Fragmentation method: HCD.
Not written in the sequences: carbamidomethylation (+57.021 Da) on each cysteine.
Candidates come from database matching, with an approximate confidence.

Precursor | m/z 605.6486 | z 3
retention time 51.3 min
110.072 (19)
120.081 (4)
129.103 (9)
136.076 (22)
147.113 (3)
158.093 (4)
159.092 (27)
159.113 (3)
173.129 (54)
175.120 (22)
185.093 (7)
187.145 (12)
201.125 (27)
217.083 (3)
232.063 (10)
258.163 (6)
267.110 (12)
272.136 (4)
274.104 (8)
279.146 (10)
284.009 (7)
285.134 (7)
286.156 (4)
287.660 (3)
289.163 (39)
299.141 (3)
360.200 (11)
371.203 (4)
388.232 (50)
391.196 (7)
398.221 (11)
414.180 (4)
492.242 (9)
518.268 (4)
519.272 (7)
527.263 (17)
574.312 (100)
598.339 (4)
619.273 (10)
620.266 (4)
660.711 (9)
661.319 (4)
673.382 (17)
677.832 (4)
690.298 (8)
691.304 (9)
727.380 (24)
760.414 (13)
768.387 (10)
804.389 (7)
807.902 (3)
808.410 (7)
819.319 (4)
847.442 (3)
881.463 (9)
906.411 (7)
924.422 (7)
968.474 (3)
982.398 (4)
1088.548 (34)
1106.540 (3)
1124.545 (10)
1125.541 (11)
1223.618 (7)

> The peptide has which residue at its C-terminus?
Arginine, written R.

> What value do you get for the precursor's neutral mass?
Multiplying (m/z − 1.00728) by 3 gives a neutral mass of 1813.924 Da.

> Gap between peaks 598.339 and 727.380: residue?
Observed difference: 129.041. Matching residue: glutamate (E). Residue mass: 129.043.

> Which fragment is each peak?
* 175.120 = y(1) +R
* 289.163 = y(3) +GG
* 388.232 = y(4) +V
* 574.312 = y(5) +W
* 287.660 = y(5)^2
* 673.382 = y(6) +V
* 760.414 = y(7) +S
* 847.442 = y(8) +S
* 1088.548 = y(11) +PGS
* 677.832 = y(13)^2 +HE
* 807.902 = y(15)^2 +LF
* 201.125 = b(2) +TV
* 598.339 = b(5) +LFH
* 727.380 = b(6) +E
* 881.463 = b(8) +PG
* 158.093 = y(1)-NH3
* 272.136 = y(3)-NH3
* 371.203 = y(4)-NH3
* 279.146 = y(5)-NH3^2
* 1124.545 = b(11)-H2O
* 1223.618 = b(12)-H2O
* 173.129 = a(2)
* 258.163 = int(VW-CO)
* 267.110 = int(HE)
* 285.134 = int(FH)
* 286.156 = int(VW)
* 398.221 = int(LFH)
* 414.180 = int(FHE)
* 527.263 = int(LFHE)
* 110.072 = immonium H
* 120.081 = immonium F
* 159.092 = immonium W
* 1125.541 = b(11)-H2O iso1

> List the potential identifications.
  TVLFHEPGSSSVWVGGR (0.99)

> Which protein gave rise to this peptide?
Semaphorin-7A (SEMA7A, O75326), residues 76 to 92.